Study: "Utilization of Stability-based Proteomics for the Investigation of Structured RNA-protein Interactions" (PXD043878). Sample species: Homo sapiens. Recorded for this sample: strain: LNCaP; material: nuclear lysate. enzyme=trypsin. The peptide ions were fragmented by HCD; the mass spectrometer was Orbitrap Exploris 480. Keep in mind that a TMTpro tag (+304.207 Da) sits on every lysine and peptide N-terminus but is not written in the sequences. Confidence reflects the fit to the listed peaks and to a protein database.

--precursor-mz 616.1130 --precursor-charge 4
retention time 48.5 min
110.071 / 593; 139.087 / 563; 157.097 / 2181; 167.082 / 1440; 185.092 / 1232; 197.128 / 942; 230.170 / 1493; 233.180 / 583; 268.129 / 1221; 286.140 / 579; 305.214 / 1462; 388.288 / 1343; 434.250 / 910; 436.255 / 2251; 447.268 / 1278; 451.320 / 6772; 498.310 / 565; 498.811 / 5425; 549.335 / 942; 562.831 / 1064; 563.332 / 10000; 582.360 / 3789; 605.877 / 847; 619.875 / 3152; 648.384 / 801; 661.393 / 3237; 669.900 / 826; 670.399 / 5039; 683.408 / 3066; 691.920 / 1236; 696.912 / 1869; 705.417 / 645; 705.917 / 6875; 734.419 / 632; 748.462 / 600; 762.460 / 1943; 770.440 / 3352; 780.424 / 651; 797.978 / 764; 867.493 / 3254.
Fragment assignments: int. PS-CO at 157.097, int. PS-H2O at 167.082, int. PS at 185.092, int. PST-H2O at 268.129, int. PST at 286.140, tag ion at 305.214, y5^2+ at 434.250, b1 at 436.255, y1 at 451.320, b3^2+ at 498.811, b4^2+ at 563.332, y2 at 582.360, b5^2+ at 619.875, b6-H2O^2+ at 661.393, b6^2+ at 670.399, y3 at 683.408, b7-H2O^2+ at 696.912, b7^2+ at 705.917, b8^2+ at 762.460, y4 at 770.440, b9^2+ at 797.978, y5 at 867.493
Call: MQKEITALAPSTMK
Confidence: 99%
Alternative assignments: none
Mass error: -1.5 ppm; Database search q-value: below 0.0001; Observed mass: 2460.423 Da